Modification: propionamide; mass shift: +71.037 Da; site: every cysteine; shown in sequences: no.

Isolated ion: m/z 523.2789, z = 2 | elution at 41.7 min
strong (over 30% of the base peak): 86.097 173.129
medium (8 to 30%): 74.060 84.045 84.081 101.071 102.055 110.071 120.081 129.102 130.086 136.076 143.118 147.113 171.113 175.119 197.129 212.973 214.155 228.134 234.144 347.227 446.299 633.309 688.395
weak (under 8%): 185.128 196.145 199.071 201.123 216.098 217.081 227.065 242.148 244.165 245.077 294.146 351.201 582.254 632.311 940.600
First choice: EDLNQVLSK - secure
Chemical formula: C44H76N12O17; Explained intensity: 63%; Bond coverage: 6 of 8; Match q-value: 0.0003; From protein: Golgin B1 (GOLGB1, A0AAA9SMB5); Species: Bos taurus; Observed mass: 1044.543 Da; Order not fixed by the main ion series: E1-D2, N4-Q5
Labelled peaks: immonium E-H2O at 84.045 | immonium K-NH3 at 84.081 | immonium L/I at 86.097 | immonium Q at 101.071 | a1 at 102.055 | y1-H2O at 129.102 | y1-NH3 at 130.086 | y1 at 147.113 | internal-LS-CO at 173.129 | internal-LS at 201.123 | a2 at 217.081 | b2-H2O at 227.065 | internal-LN at 228.134 | y2 at 234.144 | b2 at 245.077 | y3 at 347.227 | y4 at 446.299 | b5-H2O at 582.254 | y6 at 688.395

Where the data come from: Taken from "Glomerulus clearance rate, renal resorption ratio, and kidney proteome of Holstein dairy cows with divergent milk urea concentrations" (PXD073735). Biological source: Bos taurus. Recorded for this sample: strain: German Holstein; material: kidney cortex and medulla; medium: total mixed ration, 15% crude protein. Protease: trypsin. Acquired on Q Exactive HF.